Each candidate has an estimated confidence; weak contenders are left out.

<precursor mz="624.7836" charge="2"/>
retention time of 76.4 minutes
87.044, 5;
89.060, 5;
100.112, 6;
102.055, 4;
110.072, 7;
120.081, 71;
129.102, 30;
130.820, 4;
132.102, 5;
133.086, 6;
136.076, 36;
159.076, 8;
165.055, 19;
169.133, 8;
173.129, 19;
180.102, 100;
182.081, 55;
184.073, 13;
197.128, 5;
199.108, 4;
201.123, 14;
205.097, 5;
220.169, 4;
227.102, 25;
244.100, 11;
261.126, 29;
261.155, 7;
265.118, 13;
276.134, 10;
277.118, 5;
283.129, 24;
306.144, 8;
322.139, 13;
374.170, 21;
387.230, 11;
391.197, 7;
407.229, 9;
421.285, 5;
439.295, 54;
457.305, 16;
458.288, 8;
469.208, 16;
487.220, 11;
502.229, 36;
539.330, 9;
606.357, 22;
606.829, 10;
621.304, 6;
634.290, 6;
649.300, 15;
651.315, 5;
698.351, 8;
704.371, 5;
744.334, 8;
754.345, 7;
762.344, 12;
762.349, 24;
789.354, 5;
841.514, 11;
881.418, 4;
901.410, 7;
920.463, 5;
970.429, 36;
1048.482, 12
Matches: {"LM(ox)PEFQFGTY": "99%"}
Modified residues: oxidation on M2 | Calculated mass: 1247.5533 Da | Precursor error: -0.5 ppm | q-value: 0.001 | Source protein: Lipid scramblase CLPTM1L (CLPTM1L, Q96KA5) | Residues: 377-386 | Observed mass: 1247.553 Da | Stretches of unproven order: L1-M2, P3-E4, F7-G8
Peak annotations:
182.08,y1
283.13,y2
762.34,y6
261.13,b2
487.22,b4
634.29,b5
762.35,b6
265.12,y2-H2O
322.14,y3-H2O
970.43,y8-H2O
197.13,b2-CH4SO
469.21,b4-H2O
698.35,b6-CH4SO
744.33,b6-H2O
306.14,int FGT
374.17,int PEF
502.23,int PEFQ
649.30,int PEFQF
102.06,Imm-E
120.08,Imm-F
136.08,Imm-Y

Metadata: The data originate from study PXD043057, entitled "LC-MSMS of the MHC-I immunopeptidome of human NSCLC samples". The sample material stems from Homo sapiens. Recorded for this sample: material: lung tumor tissue; clinical group: non-small cell lung carcinoma; extract: MHC class I immunoprecipitation (W6/32), eluted peptides. Enzyme field: none; sample not digested. The data come from orbitrap.